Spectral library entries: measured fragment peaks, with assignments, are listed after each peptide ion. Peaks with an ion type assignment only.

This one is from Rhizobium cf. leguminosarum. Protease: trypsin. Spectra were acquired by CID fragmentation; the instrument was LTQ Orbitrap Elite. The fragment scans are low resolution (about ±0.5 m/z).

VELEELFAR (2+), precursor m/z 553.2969
174.86,2.5 (y1)
200.85,19.2 (a2)
228.86,37.8 (b2)
245.92,6.2 (y2)
342.03,10.6 (b3)
393.03,26.6 (y3)
393.98,3.7 (y3 M+1)
439.14,16.2 (y7^2)
471.04,8.9 (b4)
472.11,1.7 (b4 M+1)
503.66,3.2 (y8^2)
506.17,12.5 (y4)
507.16,2.8 (y4 M+1)
544.18,7.3 (precursor-H2O^2)
600.19,7.1 (b5)
601.18,1.4 (b5 M+1)
635.20,25.1 (y5)
636.26,7.7 (y5 M+1)
685.17,2.5 (a6)
713.21,16.1 (b6)
714.21,5.5 (b6 M+1)
764.28,35.0 (y6)
765.27,13.0 (y6 M+1)
877.37,100.0 (y7)
878.30,40.9 (y7 M+1)
931.39,5.6 (b8)
932.37,1.5 (b8 M+1)
1006.38,5.8 (y8)
1007.52,3.3 (y8 M+1)
Est. probability: 99%

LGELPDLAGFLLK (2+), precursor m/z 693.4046
299.97,18.8 (b3)
373.08,1.5 (y3)
385.02,9.3 (a4)
413.03,23.3 (b4)
414.02,3.2 (b4 M+1)
487.16,4.0 (y9^2)
520.18,2.4 (y4)
543.67,6.5 (y10^2)
577.20,7.3 (y5)
578.17,3.7 (y5 M+1)
636.74,3.0 (y12^2)
648.21,7.4 (y6)
649.23,1.6 (y6 M+1)
684.22,3.7 (precursor-H2O^2)
738.27,3.1 (b7)
761.36,2.6 (y7)
809.35,5.0 (b8)
876.39,4.0 (y8)
973.52,100.0 (y9)
974.45,45.3 (y9 M+1)
1013.39,2.1 (b10)
1014.44,1.5 (b10 M+1)
1086.49,5.8 (y10)
1239.52,2.9 (b12)
1240.47,1.9 (b12 M+1)
Est. probability: 99%